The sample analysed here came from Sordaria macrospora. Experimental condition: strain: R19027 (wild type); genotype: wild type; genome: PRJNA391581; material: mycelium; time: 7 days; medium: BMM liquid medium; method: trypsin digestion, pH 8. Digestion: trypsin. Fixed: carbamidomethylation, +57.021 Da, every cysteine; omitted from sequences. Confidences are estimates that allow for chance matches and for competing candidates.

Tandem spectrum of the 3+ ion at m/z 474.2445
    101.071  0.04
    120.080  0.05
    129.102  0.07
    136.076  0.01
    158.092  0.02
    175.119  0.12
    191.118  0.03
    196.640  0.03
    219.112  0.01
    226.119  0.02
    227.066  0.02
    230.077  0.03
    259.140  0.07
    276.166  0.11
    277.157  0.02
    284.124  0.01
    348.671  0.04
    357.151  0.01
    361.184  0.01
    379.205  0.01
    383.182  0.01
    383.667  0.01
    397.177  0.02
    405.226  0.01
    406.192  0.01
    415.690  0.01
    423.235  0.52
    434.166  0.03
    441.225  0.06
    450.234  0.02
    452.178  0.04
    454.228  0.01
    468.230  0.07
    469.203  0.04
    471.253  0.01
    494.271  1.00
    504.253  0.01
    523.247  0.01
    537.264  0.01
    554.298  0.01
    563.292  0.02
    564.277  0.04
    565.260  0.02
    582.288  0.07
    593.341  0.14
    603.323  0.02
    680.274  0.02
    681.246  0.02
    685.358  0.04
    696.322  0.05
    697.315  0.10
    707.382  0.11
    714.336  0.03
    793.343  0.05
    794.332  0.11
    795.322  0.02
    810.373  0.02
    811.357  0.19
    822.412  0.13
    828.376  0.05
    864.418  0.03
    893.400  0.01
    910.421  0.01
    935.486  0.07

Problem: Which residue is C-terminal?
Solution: Arginine [R].

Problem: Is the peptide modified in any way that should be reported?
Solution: Modifications to report: none.

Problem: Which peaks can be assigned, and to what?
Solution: y_1 175.119; y_2 276.166; y_3 423.235; y_4 494.271; y_5 593.341; y_6 707.382; y_7 822.412; y_8 935.486; b_6 714.336; b_7 828.376; y_1-NH3 158.092; y_2-NH3 259.140; y_3-H2O 405.226; b_2-NH3 227.066; b_4-NH3 469.203; b_5-NH3 582.288; b_6-NH3 697.315; b_6-H2O^2 348.671; b_7-H2O 810.373; b_7-NH3 811.357; b_8-NH3 910.421; b_10-H2O^2 564.277; a_1 101.071; internal AF-CO 191.118; internal AF 219.112; internal DN 230.077; internal DNKI 471.253; Imm-F 120.080

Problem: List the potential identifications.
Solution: QDNKIDNVAFTR [confident, 99%]

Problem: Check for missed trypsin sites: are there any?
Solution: Missed sites: 1, after K4.

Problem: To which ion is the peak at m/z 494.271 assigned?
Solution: m/z 494.271 = y_4; the last 4 residues (AFTR), charge 1+.

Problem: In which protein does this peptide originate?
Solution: Transketolase-like pyrimidine-binding domain-containing protein (SMACR_04160, A0A8S8ZP83), residues 352 to 363.

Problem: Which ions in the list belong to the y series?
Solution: y1, y2, y3, y4, y5, y6, y7 and y8.